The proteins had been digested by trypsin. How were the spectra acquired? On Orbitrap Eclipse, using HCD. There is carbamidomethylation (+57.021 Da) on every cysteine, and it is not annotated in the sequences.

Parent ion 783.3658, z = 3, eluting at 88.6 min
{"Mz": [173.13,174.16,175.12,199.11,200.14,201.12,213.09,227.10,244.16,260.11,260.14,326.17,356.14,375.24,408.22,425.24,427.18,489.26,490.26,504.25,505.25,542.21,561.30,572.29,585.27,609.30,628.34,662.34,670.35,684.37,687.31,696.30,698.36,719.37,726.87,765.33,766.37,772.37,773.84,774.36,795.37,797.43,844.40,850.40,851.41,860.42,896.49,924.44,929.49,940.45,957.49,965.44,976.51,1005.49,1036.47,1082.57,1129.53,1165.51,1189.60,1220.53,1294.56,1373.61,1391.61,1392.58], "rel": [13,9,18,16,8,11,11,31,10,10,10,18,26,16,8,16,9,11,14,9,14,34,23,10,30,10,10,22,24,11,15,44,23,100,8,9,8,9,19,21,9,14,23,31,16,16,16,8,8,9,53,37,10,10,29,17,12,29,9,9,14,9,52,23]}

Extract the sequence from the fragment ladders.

The precursor, m/z 783.3658 with charge state 3+, has neutral mass 2347.076 Da.

y series, C-terminal residue first, counted from water plus a proton (19.018):
y1 175.12: +156.10 = R
y3 375.24: +200.12 = a gap that may be L/I + S, or T + V (this step gives no order)
y4 490.26: +115.02 = D
y5 561.30: +71.04 = A
y6 662.34: +101.04 = T
y7 719.37: +57.03 = G
y8 850.40: +131.03 = M
y9 965.44: +115.04 = D
y10 1036.47: +71.03 = A
y11 1165.51: +129.04 = E
y12 1294.56: +129.05 = E
y13 1391.61: +97.05 = P
Step from the last y ion to MH+: 956.47 = residues left unassigned

For the b series, read from the N-terminus and start from a proton (1.007):
b2 260.14: +259.13 = a gap that may be K + M (this step gives no order)
b ion 684.37: +424.23 = residues left unassigned
b ion 844.40: +160.03 = C(+57.02)
b ion 957.49: +113.09 = L/I

That gives {259.13}{424.23}CLPEEADMGTAD{200.12}R; these steps do not settle the rest. I and L are not distinguished.

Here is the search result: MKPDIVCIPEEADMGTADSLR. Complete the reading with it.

- MK: calculated 259.135, observed 259.13
- PDIV: calculated 424.232, observed 424.23
- SL: calculated 200.116, observed 200.12
Total: 2347.086 Da calculated, 2347.076 Da from the precursor.

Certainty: 0.99
Fragment ions:
175.12  y_1+
375.24  y_3+
490.26  y_4+
561.30  y_5+
662.34  y_6+
719.37  y_7+
850.40  y_8+
965.44  y_9+
1036.47  y_10+
1165.51  y_11+
1294.56  y_12+
1391.61  y_13+
696.30  y_13++
260.14  b_2+
684.37  b_6+
844.40  b_7+
957.49  b_8+
1373.61  y_13-H2O+
687.31  y_13-H2O++
940.45  b_8-NH3+
929.49  a_8+
173.13  int. SL-CO
199.11  int. PE-CO
201.12  int. SL
213.09  int. PD
227.10  int. PE
326.17  int. PDI
356.14  int. PEE
425.24  int. PDIV
542.21  int. PEEAD
585.27  int. PDIVC